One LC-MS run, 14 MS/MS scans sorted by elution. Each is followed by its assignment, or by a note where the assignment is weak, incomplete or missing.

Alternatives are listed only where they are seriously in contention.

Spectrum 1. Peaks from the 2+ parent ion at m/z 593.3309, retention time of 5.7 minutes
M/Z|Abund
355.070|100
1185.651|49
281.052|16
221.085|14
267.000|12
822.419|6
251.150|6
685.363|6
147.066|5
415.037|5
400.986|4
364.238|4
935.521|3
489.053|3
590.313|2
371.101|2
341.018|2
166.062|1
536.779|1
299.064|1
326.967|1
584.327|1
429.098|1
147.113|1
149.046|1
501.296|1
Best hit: LHIHPTSGAPR, toss-up, 60%
Precursor neutral mass: 1184.647 Da
Matched peaks: y7 (685.363), y8 (822.419), y9 (935.521), y10 2+ (536.779), b2 (251.150), b3 (364.238), b4 (501.296), p-H2O 2+ (584.327), p (1185.651)

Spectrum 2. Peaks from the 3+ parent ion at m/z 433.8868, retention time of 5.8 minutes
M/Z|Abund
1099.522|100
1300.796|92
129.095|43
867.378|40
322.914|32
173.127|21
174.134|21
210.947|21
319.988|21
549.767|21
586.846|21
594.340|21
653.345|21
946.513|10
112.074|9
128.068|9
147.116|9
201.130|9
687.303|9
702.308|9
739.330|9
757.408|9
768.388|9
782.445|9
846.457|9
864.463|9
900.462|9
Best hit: unassigned
Precursor neutral mass: 1298.639 Da

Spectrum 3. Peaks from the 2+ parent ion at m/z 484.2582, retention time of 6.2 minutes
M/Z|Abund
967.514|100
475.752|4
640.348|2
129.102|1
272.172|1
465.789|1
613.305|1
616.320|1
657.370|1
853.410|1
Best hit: YFQTRPR, likely, 75%
Precursor neutral mass: 966.502 Da
Matched peaks: y2 (272.172), y5 (657.370), y5-NH3 (640.348), p-NH3 2+ (475.752), p (967.514)

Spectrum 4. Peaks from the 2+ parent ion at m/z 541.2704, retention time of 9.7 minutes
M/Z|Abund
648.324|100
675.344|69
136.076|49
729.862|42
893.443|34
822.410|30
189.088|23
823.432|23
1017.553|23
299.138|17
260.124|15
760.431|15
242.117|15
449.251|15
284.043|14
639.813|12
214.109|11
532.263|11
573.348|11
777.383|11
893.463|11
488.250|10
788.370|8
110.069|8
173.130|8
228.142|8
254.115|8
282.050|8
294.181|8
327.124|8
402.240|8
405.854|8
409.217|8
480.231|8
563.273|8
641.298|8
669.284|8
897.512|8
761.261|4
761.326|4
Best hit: STAFGSEVQR, toss-up, 50%
Precursor neutral mass: 1080.526 Da
Matched peaks: y3 (402.240), y6 (675.344), y7 (822.410), y8 (893.443), b2 (189.088), b3 (260.124), b3-H2O (242.117), p-H2O 2+ (532.263)

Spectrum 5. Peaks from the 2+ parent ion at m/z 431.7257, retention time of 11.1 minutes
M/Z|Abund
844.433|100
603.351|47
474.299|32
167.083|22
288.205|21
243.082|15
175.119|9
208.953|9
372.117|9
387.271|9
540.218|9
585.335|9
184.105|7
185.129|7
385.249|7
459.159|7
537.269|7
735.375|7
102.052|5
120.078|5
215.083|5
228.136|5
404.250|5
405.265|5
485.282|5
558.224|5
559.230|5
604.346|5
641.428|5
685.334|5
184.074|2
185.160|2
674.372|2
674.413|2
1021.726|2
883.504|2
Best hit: QMESVLR, very likely, 95%
Modified residues: none | Precursor mass error: -1.1 ppm | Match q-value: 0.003 | Precursor neutral mass: 861.437 Da | Order taken from the database: Q1-M2
Matched peaks: y1 (175.119), y2 (288.205), y3 (387.271), y4 (474.299), y5 (603.351), y5-H2O (585.335), b2-NH3 (243.082), b3-NH3 (372.117), b4-NH3 (459.159), b5-NH3 (558.224)

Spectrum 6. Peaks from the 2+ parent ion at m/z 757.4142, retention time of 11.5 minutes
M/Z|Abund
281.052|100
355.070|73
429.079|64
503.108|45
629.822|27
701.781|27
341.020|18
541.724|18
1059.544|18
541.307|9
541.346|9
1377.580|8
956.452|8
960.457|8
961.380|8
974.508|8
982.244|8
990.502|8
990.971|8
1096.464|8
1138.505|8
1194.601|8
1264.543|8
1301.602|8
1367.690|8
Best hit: none found
Precursor neutral mass: 1512.814 Da

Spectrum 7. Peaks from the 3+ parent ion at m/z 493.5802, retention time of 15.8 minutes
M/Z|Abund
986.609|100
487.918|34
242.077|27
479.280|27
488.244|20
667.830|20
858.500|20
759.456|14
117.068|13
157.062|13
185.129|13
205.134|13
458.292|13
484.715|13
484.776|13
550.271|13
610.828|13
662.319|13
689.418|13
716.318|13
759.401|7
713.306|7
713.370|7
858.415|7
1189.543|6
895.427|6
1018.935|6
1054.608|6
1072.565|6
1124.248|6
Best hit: GSDFDVVNDRLNK, likely, 75%
Precursor neutral mass: 1477.719 Da
Matched peaks: y6 (759.401), y8 2+ (479.280), y9 (1072.565), y11 2+ (667.830), b3-H2O (242.077), a2 (117.068)

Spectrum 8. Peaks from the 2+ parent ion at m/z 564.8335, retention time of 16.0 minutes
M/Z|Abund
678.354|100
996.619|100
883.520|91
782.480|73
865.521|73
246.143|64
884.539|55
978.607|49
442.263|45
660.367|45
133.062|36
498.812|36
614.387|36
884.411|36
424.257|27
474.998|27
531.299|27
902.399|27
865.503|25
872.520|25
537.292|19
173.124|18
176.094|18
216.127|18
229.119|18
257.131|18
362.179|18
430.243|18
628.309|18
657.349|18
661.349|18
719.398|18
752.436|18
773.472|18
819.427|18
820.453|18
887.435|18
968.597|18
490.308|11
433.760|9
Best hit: unknown
Precursor neutral mass: 1127.652 Da

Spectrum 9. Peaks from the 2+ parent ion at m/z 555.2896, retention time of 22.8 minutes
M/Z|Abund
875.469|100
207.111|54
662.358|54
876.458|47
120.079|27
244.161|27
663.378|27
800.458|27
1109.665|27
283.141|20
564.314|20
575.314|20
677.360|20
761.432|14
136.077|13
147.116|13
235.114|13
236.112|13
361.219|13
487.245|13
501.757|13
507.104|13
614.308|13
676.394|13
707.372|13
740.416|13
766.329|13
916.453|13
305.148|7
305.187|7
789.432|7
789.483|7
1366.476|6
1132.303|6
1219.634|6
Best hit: SFGGVSSMLPK, likely, 80%
Precursor neutral mass: 1108.565 Da
Matched peaks: y2 (244.161), y5 (575.314), y6 (662.358), y7 (761.432), y9 (875.469), a2 (207.111), Imm-F (120.079)

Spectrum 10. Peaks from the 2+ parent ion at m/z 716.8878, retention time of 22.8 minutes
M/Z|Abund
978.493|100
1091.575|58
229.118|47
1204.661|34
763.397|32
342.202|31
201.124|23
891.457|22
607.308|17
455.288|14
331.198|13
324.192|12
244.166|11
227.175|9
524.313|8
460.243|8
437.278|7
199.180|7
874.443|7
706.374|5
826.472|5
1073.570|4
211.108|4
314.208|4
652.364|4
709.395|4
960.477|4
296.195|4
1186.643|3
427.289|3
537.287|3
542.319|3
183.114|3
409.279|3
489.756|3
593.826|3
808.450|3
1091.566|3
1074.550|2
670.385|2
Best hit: IDLLSNQLVDFR, toss-up, 55%
Precursor neutral mass: 1431.761 Da
Matched peaks: y7 (891.457), y8 (978.493), y8 2+ (489.756), y9 (1091.575), y10 (1204.661), b2 (229.118), b3 (342.202), b4 (455.288), b5 (542.319), y7-NH3 (874.443), y8-H2O (960.477), y9-H2O (1073.570), y9-NH3 (1074.550), y9-H2O 2+ (537.287), y10-H2O (1186.643), y10-H2O 2+ (593.826), b2-H2O (211.108), b3-H2O (324.192), b4-H2O (437.278), b5-H2O (524.313), a2 (201.124), a3 (314.208), a4 (427.289), LL-CO internal (199.180), LL internal (227.175)

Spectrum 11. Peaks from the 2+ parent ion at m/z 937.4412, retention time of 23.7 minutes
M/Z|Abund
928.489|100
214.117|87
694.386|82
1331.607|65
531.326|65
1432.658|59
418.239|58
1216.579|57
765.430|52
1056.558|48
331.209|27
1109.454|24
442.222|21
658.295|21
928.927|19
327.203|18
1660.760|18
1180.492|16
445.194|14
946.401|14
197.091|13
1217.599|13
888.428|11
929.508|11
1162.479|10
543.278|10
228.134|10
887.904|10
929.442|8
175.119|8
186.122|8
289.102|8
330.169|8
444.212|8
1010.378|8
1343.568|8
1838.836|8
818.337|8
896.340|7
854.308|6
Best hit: LEEEEEQRRLEEER, long shot, 25%; alternatively SPDMSYNTNVEAPVPPR, long shot, 15%
Precursor neutral mass: 1872.868 Da
Matched peaks, taking the likeliest candidate: y1 (175.119), y5-NH3 (658.295), p-NH3 2+ (928.927)

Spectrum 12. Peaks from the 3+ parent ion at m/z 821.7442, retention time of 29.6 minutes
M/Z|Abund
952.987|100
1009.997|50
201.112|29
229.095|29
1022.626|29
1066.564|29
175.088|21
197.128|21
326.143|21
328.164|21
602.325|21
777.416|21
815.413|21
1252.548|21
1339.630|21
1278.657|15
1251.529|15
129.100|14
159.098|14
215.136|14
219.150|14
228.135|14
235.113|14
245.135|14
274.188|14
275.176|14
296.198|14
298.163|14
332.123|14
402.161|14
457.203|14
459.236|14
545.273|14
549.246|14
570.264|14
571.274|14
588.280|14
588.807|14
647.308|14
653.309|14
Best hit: AMELNPNNVYAHIQLAC[+57.0215]ITYK, toss-up, 55%
Precursor neutral mass: 2462.211 Da
Matched peaks: y16 2+ (952.987), y17 2+ (1009.997), y18 2+ (1066.564), b3 (332.123), a2 (175.088), NNV internal (328.164), PNNVY internal (588.280)

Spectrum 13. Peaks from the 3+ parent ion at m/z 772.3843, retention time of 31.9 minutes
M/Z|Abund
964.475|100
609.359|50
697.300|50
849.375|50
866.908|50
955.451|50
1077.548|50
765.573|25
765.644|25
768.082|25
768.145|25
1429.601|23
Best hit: IDIFHEAEPWLGDPTNVAYK, toss-up, 60%
Precursor neutral mass: 2314.131 Da
Matched peaks: y9 (964.475), y10 (1077.548), b8 (955.451)

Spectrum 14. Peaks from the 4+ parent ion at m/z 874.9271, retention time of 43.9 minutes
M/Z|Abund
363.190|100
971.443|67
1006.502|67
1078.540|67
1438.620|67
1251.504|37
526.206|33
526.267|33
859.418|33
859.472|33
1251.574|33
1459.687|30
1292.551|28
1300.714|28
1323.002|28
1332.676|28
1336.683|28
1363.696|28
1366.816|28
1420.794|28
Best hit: not identified
Precursor neutral mass: 3495.679 Da

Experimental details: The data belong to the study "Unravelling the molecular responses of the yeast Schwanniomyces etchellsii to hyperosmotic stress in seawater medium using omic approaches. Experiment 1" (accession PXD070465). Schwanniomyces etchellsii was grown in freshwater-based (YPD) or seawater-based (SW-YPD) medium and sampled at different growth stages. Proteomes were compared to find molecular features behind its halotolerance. Sample details: organism: Schwanniomyces etchellsii; strain: CECT 11406; material: yeast cells. Enzyme used for proteolysis: trypsin. Acquisition was done on TripleTOF 6600+.